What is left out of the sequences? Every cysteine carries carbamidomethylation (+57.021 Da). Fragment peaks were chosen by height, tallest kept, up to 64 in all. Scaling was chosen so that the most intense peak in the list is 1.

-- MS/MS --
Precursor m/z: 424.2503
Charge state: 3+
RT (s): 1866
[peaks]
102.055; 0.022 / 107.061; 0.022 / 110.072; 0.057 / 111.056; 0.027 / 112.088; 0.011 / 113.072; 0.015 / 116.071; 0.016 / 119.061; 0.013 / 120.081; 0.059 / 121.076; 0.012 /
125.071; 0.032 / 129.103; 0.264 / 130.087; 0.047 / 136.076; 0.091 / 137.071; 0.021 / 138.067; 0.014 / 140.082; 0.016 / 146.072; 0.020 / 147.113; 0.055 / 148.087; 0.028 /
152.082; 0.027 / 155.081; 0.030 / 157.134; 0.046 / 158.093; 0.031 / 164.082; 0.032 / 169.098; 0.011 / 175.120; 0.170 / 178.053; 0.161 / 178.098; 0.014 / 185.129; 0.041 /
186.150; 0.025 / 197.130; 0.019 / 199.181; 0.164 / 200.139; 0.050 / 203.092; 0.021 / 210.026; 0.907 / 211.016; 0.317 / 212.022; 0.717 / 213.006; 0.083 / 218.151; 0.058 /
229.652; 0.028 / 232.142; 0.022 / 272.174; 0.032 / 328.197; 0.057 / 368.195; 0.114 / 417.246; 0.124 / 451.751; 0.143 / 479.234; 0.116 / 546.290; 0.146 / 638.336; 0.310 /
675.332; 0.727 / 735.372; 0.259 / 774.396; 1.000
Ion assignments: {"Imm-E": 102.055, "y1-H2O": 129.103, "y1-NH3": 130.087, "y1": 147.113, "a2": 199.181, "y2-H2O": 200.139, "y2": 218.151, "y3-H2O": 328.197, "y4": 417.246, "y8^2+": 451.751, "y5": 546.290, "y6": 675.332, "y7": 774.396}
Ranking: {"LLAAKVEEAQAK": "99%"}
Modified residues: none; Molecular formula: C56H99N15O18; Calculated mass: 1269.7293 Da; Mass error: -0.1 ppm; Explained intensity: 42%; Bonds covered: 7 of 11

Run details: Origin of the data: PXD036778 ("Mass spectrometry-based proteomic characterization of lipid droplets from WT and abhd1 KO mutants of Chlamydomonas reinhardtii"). The sample is from Chlamydomonas reinhardtii. For digestion, trypsin was used. Data acquired on Q Exactive HF.